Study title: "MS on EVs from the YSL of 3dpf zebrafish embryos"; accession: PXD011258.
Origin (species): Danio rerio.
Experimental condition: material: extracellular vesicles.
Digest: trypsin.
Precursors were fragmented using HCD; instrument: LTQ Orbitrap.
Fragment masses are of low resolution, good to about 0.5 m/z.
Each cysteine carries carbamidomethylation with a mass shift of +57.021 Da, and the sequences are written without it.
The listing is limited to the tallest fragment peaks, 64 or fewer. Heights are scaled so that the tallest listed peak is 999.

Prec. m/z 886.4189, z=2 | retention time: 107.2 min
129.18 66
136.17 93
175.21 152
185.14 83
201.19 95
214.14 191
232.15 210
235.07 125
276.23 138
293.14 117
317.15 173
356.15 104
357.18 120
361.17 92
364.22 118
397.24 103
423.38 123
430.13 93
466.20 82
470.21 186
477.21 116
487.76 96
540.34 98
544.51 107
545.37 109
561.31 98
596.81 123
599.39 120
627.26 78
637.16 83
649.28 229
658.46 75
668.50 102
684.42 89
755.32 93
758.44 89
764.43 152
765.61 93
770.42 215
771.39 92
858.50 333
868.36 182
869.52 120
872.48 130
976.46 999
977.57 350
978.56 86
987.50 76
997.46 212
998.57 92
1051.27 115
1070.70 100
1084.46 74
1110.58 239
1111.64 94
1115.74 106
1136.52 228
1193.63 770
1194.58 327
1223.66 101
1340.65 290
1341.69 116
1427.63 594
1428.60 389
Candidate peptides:
* SSGISFGCPDDLLFTR: 0.99
Chemical formula: C77H118N20O26S
Monoisotopic mass: 1770.8247 Da
Intensity explained: 52%
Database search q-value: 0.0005
Protein match: Laminin subunit alpha-5 isoform X1 (lama5, A0AC58IIP2)
Residues: 3093-3108
Species: Danio rerio
Assigned peaks: 276.23 (y2), 423.38 (y3), 649.28 (y5), 764.43 (y6), 976.46 (y8), 1136.52 (y9), 1193.63 (y10), 1340.65 (y11), 1427.63 (y12), 232.15 (b3), 214.14 (b3-18), 561.31 (b6-18), 317.15 (a4), 175.21 (y1 or b2), 765.61 (y6 13C), 977.57 (y8 13C), 1194.58 (y10 13C), 1341.69 (y11 13C), 1428.60 (y12 13C)